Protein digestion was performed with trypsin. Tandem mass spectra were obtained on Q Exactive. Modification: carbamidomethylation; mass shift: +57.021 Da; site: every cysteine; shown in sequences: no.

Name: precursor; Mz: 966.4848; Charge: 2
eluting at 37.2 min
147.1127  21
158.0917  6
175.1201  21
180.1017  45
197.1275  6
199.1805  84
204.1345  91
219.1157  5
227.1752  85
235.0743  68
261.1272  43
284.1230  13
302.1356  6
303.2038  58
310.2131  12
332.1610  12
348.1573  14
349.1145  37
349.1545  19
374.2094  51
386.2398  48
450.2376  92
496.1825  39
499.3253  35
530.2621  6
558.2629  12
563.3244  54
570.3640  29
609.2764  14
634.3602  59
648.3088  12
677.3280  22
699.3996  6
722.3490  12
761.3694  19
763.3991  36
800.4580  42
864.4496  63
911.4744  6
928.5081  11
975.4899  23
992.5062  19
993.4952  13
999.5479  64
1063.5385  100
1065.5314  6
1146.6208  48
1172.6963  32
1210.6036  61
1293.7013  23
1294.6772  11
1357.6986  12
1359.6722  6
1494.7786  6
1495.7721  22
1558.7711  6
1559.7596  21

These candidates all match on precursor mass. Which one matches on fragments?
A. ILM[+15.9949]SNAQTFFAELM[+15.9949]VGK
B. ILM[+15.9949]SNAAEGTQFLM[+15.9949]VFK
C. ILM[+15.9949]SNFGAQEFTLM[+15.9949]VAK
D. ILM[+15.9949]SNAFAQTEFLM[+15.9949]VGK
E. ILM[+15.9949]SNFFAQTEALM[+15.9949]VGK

E; ILM[+15.9949]SNFFAQTEALM[+15.9949]VGK. A count of matched b and y ions gives 10 for A, 6 for B, 7 for C, 10 for D and 16 for E.

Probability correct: 99%
Labelled peaks:
y1 147.11
y2 204.13
y3 303.20
y4 450.24
y5 563.32
y6 634.36
y7 763.40
y8 864.45
y9 992.51
y10 1063.54
y11 1210.60
y12 1357.70
y14 1558.77
b2 227.18
b3 374.21
b6 722.35
y4-CH4SO 386.24
y5-CH4SO 499.33
y6-CH4SO 570.36
y7-CH4SO 699.40
y9-CH4SO 928.51
y9-NH3 975.49
y10-CH4SO 999.55
y11-CH4SO 1146.62
b3-CH4SO 310.21
b5-NH3 558.26
a2 199.18
int. M[+15.9949]S 235.07
int. LM[+15.9949] 261.13
int. TEA-H2O 284.12
int. TEA 302.14
int. ALM[+15.9949] 332.16
int. LM[+15.9949]S 348.16
int. M[+15.9949]SN 349.11
int. M[+15.9949]SNF 496.18